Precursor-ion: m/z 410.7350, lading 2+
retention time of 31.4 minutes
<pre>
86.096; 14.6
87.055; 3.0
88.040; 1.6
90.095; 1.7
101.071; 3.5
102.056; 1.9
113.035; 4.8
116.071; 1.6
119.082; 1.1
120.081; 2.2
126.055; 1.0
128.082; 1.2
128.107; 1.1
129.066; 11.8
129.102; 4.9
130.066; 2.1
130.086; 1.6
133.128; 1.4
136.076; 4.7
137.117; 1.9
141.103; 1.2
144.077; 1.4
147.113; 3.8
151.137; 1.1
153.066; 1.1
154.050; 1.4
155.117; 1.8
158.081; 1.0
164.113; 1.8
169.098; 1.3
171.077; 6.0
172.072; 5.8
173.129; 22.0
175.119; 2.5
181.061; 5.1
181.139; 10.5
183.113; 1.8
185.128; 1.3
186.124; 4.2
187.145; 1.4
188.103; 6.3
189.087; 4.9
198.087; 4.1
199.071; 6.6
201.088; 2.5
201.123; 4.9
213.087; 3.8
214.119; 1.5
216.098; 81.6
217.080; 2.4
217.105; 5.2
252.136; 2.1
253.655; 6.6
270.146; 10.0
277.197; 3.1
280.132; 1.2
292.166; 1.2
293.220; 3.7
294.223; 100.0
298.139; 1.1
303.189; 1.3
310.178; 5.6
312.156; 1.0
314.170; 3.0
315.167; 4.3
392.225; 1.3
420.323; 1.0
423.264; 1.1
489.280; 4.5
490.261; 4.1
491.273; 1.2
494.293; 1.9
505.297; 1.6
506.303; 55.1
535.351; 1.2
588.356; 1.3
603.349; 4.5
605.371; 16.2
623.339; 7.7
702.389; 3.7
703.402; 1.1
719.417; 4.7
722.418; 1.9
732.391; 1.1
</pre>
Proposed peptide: TNVPDIR[Label:13C(6)]
Conf.: 0.98
Elemental formula: C28[13C]6H59N11O12
Calculated monoisotopic mass: 819.4546 Da
Error: +1.0 ppm
Backbone bonds with an ion: 5 of 6
Protein match: AMP deaminase 2 (AMPD2, Q01433)
Observed mass: 819.455 Da
Order not fixed by the main ion series: P4-D5
Identified fragments: 181.14 -> y1 | 294.22 -> y2 | 506.30 -> y4 | 253.66 -> y4^2+ | 605.37 -> y5 | 303.19 -> y5^2+ | 719.42 -> y6 | 216.10 -> b2 | 315.17 -> b3 | 164.11 -> y1-NH3 | 277.20 -> y2-NH3 | 392.23 -> y3-NH3 | 489.28 -> y4-NH3 | 702.39 -> y6-NH3 | 198.09 -> b2-H2O | 199.07 -> b2-NH3 | 298.14 -> b3-NH3 | 188.10 -> a2 | 186.12 -> int. NV-CO | 213.09 -> int. PD | 214.12 -> int. NV | 312.16 -> int. VPD | 86.10 -> L/I immonium | 87.06 -> N immonium | 88.04 -> D immonium

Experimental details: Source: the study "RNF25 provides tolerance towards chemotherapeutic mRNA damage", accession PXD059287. Sample: Homo sapiens. Conditions of this sample: strain: HAP1; material: cells; dose: 5 µM; time: 4 hours; extract: diGly (ubiquitin remnant) peptide enrichment. Protein digestion was performed with trypsin. Spectra were recorded on Q Exactive Plus using HCD fragmentation.